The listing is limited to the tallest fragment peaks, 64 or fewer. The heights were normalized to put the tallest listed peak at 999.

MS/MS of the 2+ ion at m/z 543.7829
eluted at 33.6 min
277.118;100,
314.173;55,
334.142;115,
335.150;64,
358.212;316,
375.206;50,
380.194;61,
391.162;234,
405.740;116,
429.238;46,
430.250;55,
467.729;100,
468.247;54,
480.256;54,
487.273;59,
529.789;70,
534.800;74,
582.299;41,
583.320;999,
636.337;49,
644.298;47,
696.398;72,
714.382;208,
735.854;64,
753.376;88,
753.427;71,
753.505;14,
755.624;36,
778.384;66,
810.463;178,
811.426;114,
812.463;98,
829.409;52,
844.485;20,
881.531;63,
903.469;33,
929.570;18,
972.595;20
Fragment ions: 358.21 y4, 429.24 y5, 583.32 y7, 696.40 y8, 753.43 y9, 810.46 y10, 277.12 b2, 334.14 b3, 391.16 b4, 375.21 internal FGGL, 380.19 internal PGAPG
Proposed sequence: [+42.0106]-SFGGLPGAPGGK
Chance of being right: 99%
Elemental formula: C49H75N13O15 | Precursor error: +0.6 ppm | Explained intensity: 56% | Protein match: Mitochondrial import inner membrane translocase subunit (CHLRE_16g650800v5, A0A2K3CSU0) | Residues: 2-13 | Neutral mass: 1085.551 Da | Residues whose order the peaks leave open: S1-F2, P6-G7, P9-K12

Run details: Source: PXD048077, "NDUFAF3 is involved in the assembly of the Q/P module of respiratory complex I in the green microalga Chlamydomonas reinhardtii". Sample species: Chlamydomonas reinhardtii. Experimental condition: material: purified mitochondria; extract: immunoprecipitation eluate. Protein digestion was performed with trypsin. The instrument in this experiment was Q Exactive.